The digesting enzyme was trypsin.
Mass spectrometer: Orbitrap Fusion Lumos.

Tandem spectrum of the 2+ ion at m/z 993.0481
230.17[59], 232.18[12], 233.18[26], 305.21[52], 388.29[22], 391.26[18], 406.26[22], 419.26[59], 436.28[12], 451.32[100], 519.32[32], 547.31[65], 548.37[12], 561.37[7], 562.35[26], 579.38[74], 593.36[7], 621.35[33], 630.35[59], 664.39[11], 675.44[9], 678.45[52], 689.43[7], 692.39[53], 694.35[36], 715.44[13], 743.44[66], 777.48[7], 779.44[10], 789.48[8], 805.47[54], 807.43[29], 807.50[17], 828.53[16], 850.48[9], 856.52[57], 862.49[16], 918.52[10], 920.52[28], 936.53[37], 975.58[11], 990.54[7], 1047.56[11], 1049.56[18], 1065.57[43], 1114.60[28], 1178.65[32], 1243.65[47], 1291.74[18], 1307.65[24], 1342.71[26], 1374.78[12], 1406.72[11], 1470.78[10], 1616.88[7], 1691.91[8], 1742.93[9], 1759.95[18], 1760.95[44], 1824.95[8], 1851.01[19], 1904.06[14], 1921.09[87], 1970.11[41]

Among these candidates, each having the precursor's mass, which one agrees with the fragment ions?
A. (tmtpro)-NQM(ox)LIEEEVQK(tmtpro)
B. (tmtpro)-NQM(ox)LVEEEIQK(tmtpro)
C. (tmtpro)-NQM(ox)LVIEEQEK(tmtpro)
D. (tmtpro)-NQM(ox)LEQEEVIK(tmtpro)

Answer: A ((tmtpro)-NQM(ox)LIEEEVQK(tmtpro)). Matches (b and y ions) = 16 for A, 9 for B, 7 for C and 7 for D.

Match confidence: 99%
Peak annotations:
451.32,y1
579.38,y2
678.45,y3
807.50,y4
936.53,y5
1065.57,y6
1178.65,y7
1291.74,y8
419.26,b1
547.31,b2
694.35,b3
807.43,b4
920.52,b5
1049.56,b6
1307.65,b8
1406.72,b9
561.37,y2-H2O
562.35,y2-NH3
789.48,y4-H2O
918.52,y5-H2O
1047.56,y6-H2O
1374.78,y9-CH4SO
630.35,b3-CH4SO
743.44,b4-CH4SO
856.52,b5-CH4SO
1114.60,b7-CH4SO
1243.65,b8-CH4SO
1342.71,b9-CH4SO
1470.78,b10-CH4SO
391.26,a1
519.32,a2
779.44,a4
305.21,tag ion